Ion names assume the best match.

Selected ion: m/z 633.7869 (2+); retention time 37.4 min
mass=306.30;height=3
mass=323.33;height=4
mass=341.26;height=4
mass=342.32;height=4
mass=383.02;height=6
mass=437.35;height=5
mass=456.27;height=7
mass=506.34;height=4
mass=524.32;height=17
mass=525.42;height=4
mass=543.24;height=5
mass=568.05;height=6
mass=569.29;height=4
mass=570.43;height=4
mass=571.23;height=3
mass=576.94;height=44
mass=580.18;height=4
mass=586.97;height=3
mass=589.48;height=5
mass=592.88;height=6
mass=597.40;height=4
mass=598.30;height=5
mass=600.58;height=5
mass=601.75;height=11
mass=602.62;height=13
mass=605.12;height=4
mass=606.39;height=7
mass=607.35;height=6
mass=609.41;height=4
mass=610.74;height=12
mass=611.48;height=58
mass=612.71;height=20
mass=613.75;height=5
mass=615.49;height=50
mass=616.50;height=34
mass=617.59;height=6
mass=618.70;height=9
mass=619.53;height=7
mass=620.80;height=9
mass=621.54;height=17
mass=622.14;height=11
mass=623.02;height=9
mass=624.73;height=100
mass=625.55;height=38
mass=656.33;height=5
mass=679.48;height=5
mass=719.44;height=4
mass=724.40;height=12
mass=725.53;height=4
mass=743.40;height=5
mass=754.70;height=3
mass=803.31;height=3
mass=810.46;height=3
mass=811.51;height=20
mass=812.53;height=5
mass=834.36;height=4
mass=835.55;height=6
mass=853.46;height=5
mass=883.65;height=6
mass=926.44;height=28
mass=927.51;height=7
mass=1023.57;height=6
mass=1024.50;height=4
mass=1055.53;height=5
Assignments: 437.35: y3 +M[Dioxidation]VR | 524.32: y4 +S | 611.48: y5 +S | 724.40: y6 +I | 811.51: y7 +S | 926.44: y8 +D | 1055.53: y9 +E | 576.94: y10^2 +P | 341.26: b3 +NPE | 456.27: b4 +D | 543.24: b5 +S | 656.33: b6 +I | 743.40: b7 +S | 506.34: y4-H2O | 624.73: parent-H2O^2 | 525.42: y4 isotope | 927.51: y8 isotope
Match: NPEDSISSM[Dioxidation]VR (prob. 85%)
Modifications: dioxidation on M9 | Formula: C49H83N15O22S | Precursor mass error: +2.7 ppm | Intensity explained: 46% | Bond coverage: 8 of 10 | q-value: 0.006 | Order not fixed by the main ion series: M9-R11

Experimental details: The sample under study is from Magallana gigas. Conditions of this sample: material: gill mitochondria. The proteins underwent trypsin digestion. Fragmentation type: CID. Expect fragment mass errors of up to 0.5 m/z.